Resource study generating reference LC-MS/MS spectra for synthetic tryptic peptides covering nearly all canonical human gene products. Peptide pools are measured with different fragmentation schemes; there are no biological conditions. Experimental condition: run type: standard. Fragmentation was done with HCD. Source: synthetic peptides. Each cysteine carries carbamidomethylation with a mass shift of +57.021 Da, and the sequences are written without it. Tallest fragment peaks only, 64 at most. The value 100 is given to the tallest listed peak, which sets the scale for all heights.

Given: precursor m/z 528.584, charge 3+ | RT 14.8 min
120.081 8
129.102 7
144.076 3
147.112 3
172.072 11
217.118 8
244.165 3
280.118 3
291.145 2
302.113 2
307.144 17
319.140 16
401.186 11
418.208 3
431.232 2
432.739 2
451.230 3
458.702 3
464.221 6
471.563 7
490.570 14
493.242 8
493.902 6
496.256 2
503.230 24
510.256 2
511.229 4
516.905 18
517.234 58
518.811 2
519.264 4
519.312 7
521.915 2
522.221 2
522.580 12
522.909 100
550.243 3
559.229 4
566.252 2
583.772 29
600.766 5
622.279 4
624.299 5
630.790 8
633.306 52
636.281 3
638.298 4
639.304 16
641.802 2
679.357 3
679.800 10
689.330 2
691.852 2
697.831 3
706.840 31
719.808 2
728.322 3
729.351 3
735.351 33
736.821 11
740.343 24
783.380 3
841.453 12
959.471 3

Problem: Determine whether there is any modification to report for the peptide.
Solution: None.

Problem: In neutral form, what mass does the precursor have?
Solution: In daltons, 1582.730, from (m/z − 1.00728) × 3.

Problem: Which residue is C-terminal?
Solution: That is lysine (K).

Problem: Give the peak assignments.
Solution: parent-NH3 3+ at 522.909 | y10 2+ at 633.306 | y12 2+ at 735.351 | y11 2+ at 706.840 | y9 2+ at 583.772 | y2 at 307.144 | b3 at 319.140 | b11 2+ at 639.304 | y12 3+ at 490.570 | parent-H2O 3+ at 522.580 | y6 2+ at 401.186 | b2 at 172.072 | Imm-F at 120.081 | b11-NH3 2+ at 630.790 | y1-H2O at 129.102 | y11 3+ at 471.563 | y10-H2O 2+ at 624.299 | y4 at 559.229 | b4 at 418.208 | a2 at 144.076 | y7 2+ at 458.702 | y11-H2O 2+ at 697.831 | b7 at 783.380 | y1 at 147.112 | y4 2+ at 280.118 | a3 at 291.145 | b3-NH3 at 302.113

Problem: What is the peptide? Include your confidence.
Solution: NGFVLHDNKHDCK
Estimated probability: 99%